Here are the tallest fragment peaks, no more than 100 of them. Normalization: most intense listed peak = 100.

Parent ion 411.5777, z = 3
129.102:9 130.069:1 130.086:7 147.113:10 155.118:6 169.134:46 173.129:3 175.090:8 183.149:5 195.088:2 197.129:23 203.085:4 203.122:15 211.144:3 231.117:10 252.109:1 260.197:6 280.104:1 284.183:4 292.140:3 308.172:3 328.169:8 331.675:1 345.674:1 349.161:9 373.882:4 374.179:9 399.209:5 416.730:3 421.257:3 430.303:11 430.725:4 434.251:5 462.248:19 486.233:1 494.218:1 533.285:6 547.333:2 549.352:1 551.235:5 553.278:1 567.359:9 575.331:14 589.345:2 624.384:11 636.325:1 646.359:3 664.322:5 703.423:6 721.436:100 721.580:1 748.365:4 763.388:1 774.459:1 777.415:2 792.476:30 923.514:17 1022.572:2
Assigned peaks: {"721.436": "y7", "169.134": "int. PV-CO", "792.476": "y8", "197.129": "int. PV", "462.248": "int. PGHGI", "923.514": "y9", "203.122": "int. VM-CO", "575.331": "int. PGHGII", "624.384": "y6", "430.303": "y4", "147.113": "y1", "231.117": "int. VM", "349.161": "int. PGHG", "129.102": "y1-H2O", "567.359": "y5", "175.090": "int. MA-CO", "328.169": "int. PVM", "130.086": "y1-NH3", "260.197": "y2", "183.149": "a2", "399.209": "int. PVMA", "284.183": "y5^2", "373.882": "y11^3", "430.725": "b9^2", "203.085": "int. MA", "292.140": "int. PGH", "308.172": "int. HGI", "211.144": "b2", "421.257": "int. HGII", "195.088": "int. GH", "553.278": "int. PVMAPG", "252.109": "int. GHG"}
Best hit: IPVMAPGHGIIK
P(correct): 0.99
PTMs: none; Chemical formula: C57H97N15O13S; Monoisotopic mass: 1231.7111 Da; Precursor error: +0.1 ppm; Explained intensity: 84%; Bonds covered: 11 of 11; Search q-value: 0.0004; Measured neutral mass: 1231.711 Da

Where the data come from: The study's record names Spodoptera frugiperda and Trichoplusia ni. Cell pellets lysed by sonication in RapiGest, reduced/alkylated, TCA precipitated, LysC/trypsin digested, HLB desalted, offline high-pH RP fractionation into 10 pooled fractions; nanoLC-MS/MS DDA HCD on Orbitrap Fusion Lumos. Conditions of this sample: strain: High Five; material: cells; extract: tryptic peptides, high pH reversed-phase prefractionated; method: MaxQuant Andromeda peak list, HCD FTMS. Digested with trypsin. Where isotope peaks gave a fragment's charge, it was converted to its singly charged m/z.